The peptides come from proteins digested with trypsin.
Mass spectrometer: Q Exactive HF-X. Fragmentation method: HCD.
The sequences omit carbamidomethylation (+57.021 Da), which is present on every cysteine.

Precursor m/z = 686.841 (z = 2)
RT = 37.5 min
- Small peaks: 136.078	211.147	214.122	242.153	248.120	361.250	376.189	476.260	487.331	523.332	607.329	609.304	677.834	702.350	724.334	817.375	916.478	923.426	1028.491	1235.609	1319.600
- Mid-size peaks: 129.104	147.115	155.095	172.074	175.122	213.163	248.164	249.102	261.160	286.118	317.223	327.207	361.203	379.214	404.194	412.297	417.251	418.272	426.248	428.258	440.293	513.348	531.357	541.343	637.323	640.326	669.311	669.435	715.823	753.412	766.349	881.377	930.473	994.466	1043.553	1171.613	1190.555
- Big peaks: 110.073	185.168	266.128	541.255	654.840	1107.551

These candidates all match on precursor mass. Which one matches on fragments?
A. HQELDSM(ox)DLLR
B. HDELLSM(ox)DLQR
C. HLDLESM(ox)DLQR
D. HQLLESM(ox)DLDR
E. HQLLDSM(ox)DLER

It is E, HQLLDSM(ox)DLER. b and y ions matched: 4 for A, 2 for B, 2 for C, 7 for D and 10 for E.

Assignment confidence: very high, 99%
Explained peaks: imm(H) at 110.073 | y1 at 175.122 | b2-18 at 248.120 | b2-17 at 249.102 | b2 at 266.128 | b3-18 at 361.203 | b3 at 379.214 | y3 at 417.251 | b5 at 607.329 | y10-18^2 at 609.304 | precursor-64^2 at 654.840 | precursor-18^2 at 677.834 | y6-64 at 702.350 | y6 at 766.349 | y7-64 at 817.375 | y7 at 881.377 | y8 at 994.466 | y9-64 at 1043.553 | y9 at 1107.551 | y10-64 at 1171.613 | y10 at 1235.609
Probable second peptide in the scan: IVNGNIQENCYIVHNDR (3+, m/z 686.68): b2 at 213.163 | b3 at 327.207 | y3 at 404.194 | y4 at 541.255 | y5 at 640.326 | y6 at 753.412 | y7 at 916.478 | y9 at 1190.555 | y10 at 1319.600